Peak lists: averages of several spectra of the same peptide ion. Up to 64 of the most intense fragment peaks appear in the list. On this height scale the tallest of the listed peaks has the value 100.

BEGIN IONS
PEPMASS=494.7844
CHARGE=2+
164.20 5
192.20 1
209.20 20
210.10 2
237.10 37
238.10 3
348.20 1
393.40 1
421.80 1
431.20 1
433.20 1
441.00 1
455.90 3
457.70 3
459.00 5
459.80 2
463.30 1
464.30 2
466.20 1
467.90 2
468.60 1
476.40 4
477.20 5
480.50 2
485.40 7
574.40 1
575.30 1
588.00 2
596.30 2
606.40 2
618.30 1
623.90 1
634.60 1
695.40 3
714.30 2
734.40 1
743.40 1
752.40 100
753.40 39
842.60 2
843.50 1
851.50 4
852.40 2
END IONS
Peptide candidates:
1. HVPVYVFK | almost certain, 99%
PTMs: none
Calculated mass: 987.5542 Da
Bonds covered: 5 of 7
Peak labels:
mz,ion
752.40,y6
851.50,y7
237.10,b2
596.30,b5
695.40,b6
842.60,b7
209.20,a2
753.40,y6 iso1
843.50,b7 iso1
852.40,y7 iso1

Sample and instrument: Source organism: Schizosaccharomyces pombe. The fragmentation method was CID. MS2 resolution: low (0.5 m/z tolerance).